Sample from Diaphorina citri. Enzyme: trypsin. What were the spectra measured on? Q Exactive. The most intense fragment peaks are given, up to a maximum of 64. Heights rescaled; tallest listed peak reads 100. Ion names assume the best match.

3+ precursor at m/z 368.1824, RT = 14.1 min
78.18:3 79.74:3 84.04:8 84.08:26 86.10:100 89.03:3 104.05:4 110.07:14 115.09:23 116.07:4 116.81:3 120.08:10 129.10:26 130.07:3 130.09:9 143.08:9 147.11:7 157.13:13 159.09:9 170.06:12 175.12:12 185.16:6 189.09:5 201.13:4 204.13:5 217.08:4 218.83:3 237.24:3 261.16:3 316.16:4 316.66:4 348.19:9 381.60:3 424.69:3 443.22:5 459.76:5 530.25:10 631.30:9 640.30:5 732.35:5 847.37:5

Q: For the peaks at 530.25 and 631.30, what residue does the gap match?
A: A gap of 101.05 fits threonine (T), residue mass 101.05.

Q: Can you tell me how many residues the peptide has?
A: 10 amino acid residues.

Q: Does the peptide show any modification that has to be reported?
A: No, nothing to report.

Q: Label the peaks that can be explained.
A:
| m/z | ion |
|---|---|
| 175.12 | y1 |
| 443.22 | y3 |
| 530.25 | y4 |
| 631.30 | y5 |
| 316.16 | y5++ |
| 732.35 | y6 |
| 847.37 | y7 |
| 143.08 | b2 |
| 115.09 | a2 |
| 189.09 | int TS |
| 217.08 | int DT |
| 86.10 | immonium L/I |
| 104.05 | immonium M |
| 110.07 | immonium H |

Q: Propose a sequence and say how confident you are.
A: AAIDTTSMHR, probability 0.99

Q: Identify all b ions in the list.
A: b2.